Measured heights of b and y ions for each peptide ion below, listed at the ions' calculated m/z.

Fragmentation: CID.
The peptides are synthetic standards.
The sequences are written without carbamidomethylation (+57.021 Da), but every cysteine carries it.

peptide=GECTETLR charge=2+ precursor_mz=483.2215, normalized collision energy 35
175.119 ... 4 y1+; 187.071 ... 11 b2+; 288.203 ... 6 y2+; 347.102 ... 19 b3+; 389.251 ... 16 y3+
390.189 ... 100 y6++; 448.150 ... 4 b4+; 454.711 ... 2 y7++; 518.293 ... 16 y4+; 577.192 ... 6 b5+
619.341 ... 36 y5+; 678.240 ... 2 b6+; 779.372 ... 32 y6+; 791.324 ... 4 b7+

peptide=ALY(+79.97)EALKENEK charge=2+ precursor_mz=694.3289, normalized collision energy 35
276.155 ... 7 y2+; 390.198 ... 31 y3+; 416.232 ... 5 y7++; 428.158 ... 53 b3+; 435.212 ... 2 b7++
499.733 ... 2 b8++; 519.241 ... 58 y4+; 556.755 ... 2 b9++; 557.201 ... 34 b4+; 602.268 ... 96 y9++
621.276 ... 8 b10++; 628.238 ... 57 b5+; 647.336 ... 100 y5+; 658.810 ... 35 y10++; 741.322 ... 48 b6+
760.420 ... 55 y6+; 831.457 ... 59 y7+; 869.417 ... 12 b7+; 960.500 ... 40 y8+; 998.459 ... 16 b8+
1112.502 ... 21 b9+; 1203.529 ... 35 y9+; 1241.545 ... 34 b10+

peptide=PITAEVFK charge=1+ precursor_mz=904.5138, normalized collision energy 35
294.181 ... 19 y2+; 312.192 ... 18 b3+; 383.229 ... 22 b4+; 393.250 ... 16 y3+; 512.271 ... 89 b5+
522.292 ... 13 y4+; 593.329 ... 43 y5+; 611.340 ... 100 b6+; 694.377 ... 36 y6+; 758.408 ... 42 b7+
807.461 ... 3 y7+

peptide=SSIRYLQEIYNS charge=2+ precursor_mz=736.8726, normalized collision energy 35
220.093 ... 3 y2+; 383.156 ... 22 y3+; 444.257 ... 6 b4+; 489.256 ... 6 b8++; 496.240 ... 7 y4+
545.798 ... 26 b9++; 593.299 ... 1 y9++; 607.320 ... 7 b5+; 625.283 ... 10 y5+; 627.330 ... 22 b10++
649.841 ... 2 y10++; 684.351 ... 30 b11++; 693.357 ... 2 y11++; 720.404 ... 19 b6+; 753.341 ... 6 y6+
848.462 ... 24 b7+; 866.425 ... 2 y7+; 977.505 ... 25 b8+; 1029.489 ... 5 y8+; 1090.589 ... 100 b9+
1253.652 ... 38 b10+

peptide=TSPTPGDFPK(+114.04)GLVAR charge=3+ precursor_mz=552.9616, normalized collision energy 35
189.087 ... 10 b2+; 427.764 ... 23 y7++; 484.240 ... 18 b5+; 501.298 ... 13 y8++; 515.330 ... 8 y5+
541.262 ... 10 b6+; 635.849 ... 28 y11++; 686.373 ... 5 y12++; 734.899 ... 100 y13++

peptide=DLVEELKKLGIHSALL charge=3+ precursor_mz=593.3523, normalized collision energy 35
229.118 ... 11 b2+; 245.186 ... 6 y2+; 328.187 ... 4 b3+; 412.255 ... 2 y8++; 457.229 ... 2 b4+
476.303 ... 2 y9++; 534.819 ... 5 b9++; 540.314 ... 10 y5+; 653.398 ... 7 y6+; 661.414 ... 7 y12++
688.401 ... 10 b12++; 699.356 ... 2 b6+; 710.420 ... 33 y7+; 725.935 ... 19 y13++; 731.917 ... 5 b13++
767.435 ... 100 b14++; 775.469 ... 80 y14++; 823.977 ... 62 b15++; 955.546 ... 1 b8+

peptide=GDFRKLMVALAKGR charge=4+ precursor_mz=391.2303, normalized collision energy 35
173.056 ... 9 b2+; 175.119 ... 9 y1+; 216.140 ... 4 y4++; 232.140 ... 26 y2+; 272.682 ... 13 y5++
308.200 ... 17 y6++; 320.124 ... 17 b3+; 357.735 ... 52 y7++; 359.206 ... 30 b6++; 360.235 ... 30 y3+
362.899 ... 13 y10+++; 414.932 ... 26 y11+++; 423.255 ... 61 y8++; 424.726 ... 4 b7++; 431.272 ... 35 y4+
444.260 ... 4 b12+++; 463.955 ... 100 y12+++; 474.260 ... 9 b8++; 479.797 ... 13 y9++; 502.298 ... 17 y13+++
509.779 ... 17 b9++; 544.357 ... 13 y5+; 566.321 ... 13 b10++; 604.320 ... 17 b5+; 615.394 ... 13 y6+

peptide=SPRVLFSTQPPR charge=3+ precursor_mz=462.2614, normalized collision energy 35
175.119 ... 8 y1+; 185.092 ... 6 b2+; 249.145 ... 3 y4++; 272.172 ... 11 y2+; 299.669 ... 8 y5++
341.193 ... 3 b3+; 343.185 ... 6 y6++; 350.711 ... 11 b6++; 369.224 ... 100 y3+; 394.227 ... 8 b7++
416.719 ... 6 y7++; 440.262 ... 6 b4+; 444.751 ... 31 b8++; 497.283 ... 19 y4+; 508.780 ... 94 b9++
553.346 ... 8 b5+; 598.331 ... 6 y5+; 685.363 ... 6 y6+; 700.414 ... 8 b6+; 787.446 ... 8 b7+

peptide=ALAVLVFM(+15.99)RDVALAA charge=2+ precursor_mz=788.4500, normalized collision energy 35
345.213 ... 2 y4+; 566.813 ... 2 b10++; 567.386 ... 1 b6+; 616.347 ... 16 b11++; 651.866 ... 86 b12++
696.389 ... 2 y13++; 708.408 ... 100 b13++; 714.455 ... 1 b7+; 715.410 ... 2 y7+; 743.926 ... 92 b14++
752.931 ... 3 y14++; 1132.618 ... 1 b10+; 1231.687 ... 8 b11+; 1302.724 ... 9 b12+

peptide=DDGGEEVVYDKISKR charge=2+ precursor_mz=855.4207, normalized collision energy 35
303.214 ... 2 y2+; 345.104 ... 1 b4+; 390.246 ... 12 y3+; 455.261 ... 1 y7++; 474.147 ... 4 b5+
503.330 ... 12 y4+; 504.795 ... 3 y8++; 554.330 ... 5 y9++; 603.189 ... 9 b6+; 604.259 ... 1 b11++
618.851 ... 13 y10++; 631.425 ... 64 y5+; 683.372 ... 3 y11++; 702.258 ... 15 b7+; 711.883 ... 8 y12++
740.394 ... 100 y13++; 746.452 ... 25 y6+; 797.907 ... 85 y14++; 801.326 ... 11 b8+; 909.515 ... 69 y7+
964.389 ... 4 b9+; 1008.584 ... 70 y8+; 1079.416 ... 8 b10+; 1107.652 ... 32 y9+; 1207.511 ... 2 b11+
1236.695 ... 12 y10+; 1320.595 ... 9 b12+; 1365.737 ... 2 y11+; 1407.627 ... 1 b13+; 1535.722 ... 10 b14+